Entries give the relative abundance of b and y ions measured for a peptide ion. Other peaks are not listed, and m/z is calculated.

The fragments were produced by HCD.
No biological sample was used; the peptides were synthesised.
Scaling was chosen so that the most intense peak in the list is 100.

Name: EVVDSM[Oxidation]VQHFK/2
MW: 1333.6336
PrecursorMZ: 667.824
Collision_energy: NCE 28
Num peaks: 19
147.11 11 y1
229.12 67 b2
294.18 27 y2
328.19 8 b3
431.24 30 y3
443.21 5 b4
446.72 23 y7(2+)
504.23 27 y8(2+)
553.77 100 y9(2+)
559.30 16 y4
603.30 9 y10(2+)
677.28 2 b6
776.35 5 b7
805.40 12 y6
892.43 38 y7
1007.46 77 y8
1041.47 6 b9
1106.53 55 y9
1188.54 5 b10

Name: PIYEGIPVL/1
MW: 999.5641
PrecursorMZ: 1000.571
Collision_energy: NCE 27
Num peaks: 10
211.14 4 b2
231.17 2 y2
328.22 30 y3
374.21 5 b3
441.31 3 y4
503.25 12 b4
560.27 82 b5
673.36 100 b6
770.41 3 b7
869.48 9 b8

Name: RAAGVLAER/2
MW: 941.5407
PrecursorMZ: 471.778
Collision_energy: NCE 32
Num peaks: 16
175.12 100 y1
228.15 3 b2
299.18 3 b3
304.16 2 y2
320.20 2 b7(2+)
356.20 3 b4
375.20 4 y3
455.27 27 b5
488.28 9 y4
568.36 38 b6
587.35 2 y5
639.39 33 b7
644.37 13 y6
715.41 33 y7
768.44 51 b8
786.45 55 y8

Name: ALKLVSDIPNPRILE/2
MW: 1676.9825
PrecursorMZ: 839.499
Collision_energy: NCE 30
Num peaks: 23
148.06 3 y1
185.13 7 b2
261.14 2 y2
313.22 21 b3
426.31 80 b4
525.38 38 b5
530.33 1 y4
612.41 8 b6
627.38 17 y5
652.89 3 b12(2+)
709.43 8 b13(2+)
727.43 17 b7
747.44 31 y13(2+)
765.97 5 b14(2+)
838.48 100 y7
840.52 72 b8
951.56 46 y8
1051.61 2 b10
1066.59 24 y9
1153.62 81 y10
1252.69 61 y11
1365.77 36 y12
1493.87 2 y13

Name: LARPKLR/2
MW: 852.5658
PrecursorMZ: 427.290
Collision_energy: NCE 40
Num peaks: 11
175.12 100 y1
185.13 10 b2
257.18 2 y4(2+)
288.20 7 y2
335.23 4 y5(2+)
340.23 5 b6(2+)
341.23 20 b3
370.75 6 y6(2+)
416.30 3 y3
513.35 52 y4
679.46 9 b6

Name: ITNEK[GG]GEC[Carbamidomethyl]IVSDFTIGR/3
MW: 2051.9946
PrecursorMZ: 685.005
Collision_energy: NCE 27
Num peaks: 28
175.12 5 y1
215.14 14 b2
232.14 5 y2
329.18 2 b3
345.22 4 y3
446.27 12 y4
447.74 2 y8(2+)
458.22 4 b4
504.28 2 y9(2+)
523.73 11 b8(2+)
580.27 7 b9(2+)
584.29 2 y10(2+)
593.34 23 y5
629.81 3 b10(2+)
700.36 7 b5
708.37 29 y6
795.40 100 y7
798.40 6 y13(2+)
862.92 4 y14(2+)
886.43 5 b7
894.47 59 y8
919.94 11 y15(2+)
970.46 9 y16(2+)
1007.55 8 y9
1046.46 16 b8
1159.54 11 b9
1167.58 3 y10
1353.65 5 y12

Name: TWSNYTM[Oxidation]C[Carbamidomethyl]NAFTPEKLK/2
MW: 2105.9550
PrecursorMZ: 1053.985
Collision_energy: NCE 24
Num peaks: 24
147.11 6 y1
260.20 9 y2
288.13 27 b2
375.17 7 b3
388.29 15 y3
489.21 6 b4
614.39 100 y5
652.27 16 b5
715.43 38 y6
728.35 8 y12(2+)
809.88 11 y13(2+)
862.50 14 y7
866.91 25 y14(2+)
910.42 84 y15(2+)
933.54 11 y8
980.93 13 b16(2+)
1003.46 8 y16(2+)
1047.58 12 y9
1207.61 17 y10
1245.47 6 b10
1354.65 17 y11
1455.70 28 y12
1493.58 20 b12
1618.76 6 y13

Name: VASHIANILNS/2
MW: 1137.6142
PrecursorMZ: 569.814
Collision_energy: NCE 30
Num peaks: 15
106.05 13 y1
171.11 8 b2
220.09 39 y2
333.18 5 y3
347.19 8 b7(2+)
395.20 8 b4
403.73 12 b8(2+)
460.27 2 b9(2+)
508.29 14 b5
517.29 5 b10(2+)
579.32 8 b6
693.37 48 b7
806.45 100 b8
919.54 35 b9
1033.58 5 b10

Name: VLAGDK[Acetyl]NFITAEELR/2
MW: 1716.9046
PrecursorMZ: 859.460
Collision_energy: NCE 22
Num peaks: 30
175.12 6 y1
213.16 19 b2
284.20 11 b3
288.20 7 y2
341.22 1 b4
417.25 11 y3
456.25 7 b5
546.29 12 y4
617.33 19 y5
626.35 12 b6
631.84 4 y10(2+)
717.86 14 y12(2+)
718.37 55 y6
740.39 7 b7
753.38 100 y13(2+)
809.93 15 y14(2+)
831.46 30 y7
887.46 13 b8
978.53 20 y8
1000.55 16 b9
1092.57 28 y9
1101.59 6 b10
1172.63 5 b11
1262.67 12 y10
1301.67 4 b12
1377.70 6 y11
1430.72 2 b13
1434.72 22 y12
1505.76 14 y13
1543.80 1 b14

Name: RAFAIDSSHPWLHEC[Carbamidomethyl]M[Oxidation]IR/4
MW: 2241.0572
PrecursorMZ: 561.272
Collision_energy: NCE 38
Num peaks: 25
175.12 33 y1
228.15 2 b2
288.20 11 y2
375.21 24 b3
431.19 22 y6(2+)
435.24 2 y3
446.25 100 b4
487.73 9 y7(2+)
493.25 22 b9(2+)
541.77 7 b10(2+)
559.34 24 b5
580.77 9 y8(2+)
595.27 17 y4
603.28 2 b15(3+)
629.30 24 y9(2+)
634.81 17 b11(2+)
674.36 80 b6
691.35 17 b12(2+)
724.31 22 y5
761.39 17 b7
848.43 54 b8
861.37 28 y6
974.45 15 y7
985.48 20 b9
1257.59 7 y9

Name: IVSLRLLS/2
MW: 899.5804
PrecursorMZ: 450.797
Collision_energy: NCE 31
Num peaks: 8
106.05 1 y1
213.16 9 b2
488.32 2 y4
569.38 3 b5
601.40 6 y5
682.46 4 b6
688.44 100 y6
787.50 25 y7

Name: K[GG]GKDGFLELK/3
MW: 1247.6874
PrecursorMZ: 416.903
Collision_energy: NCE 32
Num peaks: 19
147.11 69 y1
251.67 9 y4(2+)
260.20 100 y2
272.15 10 b4(2+)
325.20 6 y5(2+)
389.24 39 y3
430.73 3 b7(2+)
475.27 6 y8(2+)
502.32 83 y4
503.78 22 y9(2+)
543.29 18 b4
600.31 4 b5
649.39 14 y5
706.41 23 y6
747.38 17 b6
821.44 32 y7
860.46 4 b7
989.51 9 b8
1006.56 17 y9

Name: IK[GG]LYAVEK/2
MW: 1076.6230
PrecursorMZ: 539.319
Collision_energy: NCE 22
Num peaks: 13
147.11 17 y1
276.16 11 y2
356.23 31 b2
375.22 7 y3
446.26 9 y4
469.31 11 b3
482.78 25 y7(2+)
609.32 20 y5
703.41 6 b5
722.41 100 y6
802.48 15 b6
931.52 18 b7
964.55 18 y7

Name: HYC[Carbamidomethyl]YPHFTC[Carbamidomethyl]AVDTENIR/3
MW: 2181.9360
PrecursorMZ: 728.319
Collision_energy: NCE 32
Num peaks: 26
175.12 21 y1
301.13 36 b2
402.25 7 y3
429.67 49 b6(2+)
461.16 6 b3
503.21 17 b7(2+)
531.29 4 y4
553.73 17 b8(2+)
624.22 20 b4
632.34 43 y5
633.74 11 b9(2+)
669.26 15 b10(2+)
721.28 17 b5
731.84 14 y12(2+)
747.36 39 y6
780.37 27 y13(2+)
846.43 35 y7
858.34 15 b6
917.47 100 y8
941.91 11 y15(2+)
1023.45 17 y16(2+)
1077.50 39 y9
1178.55 61 y10
1325.62 31 y11
1462.67 6 y12
1559.73 5 y13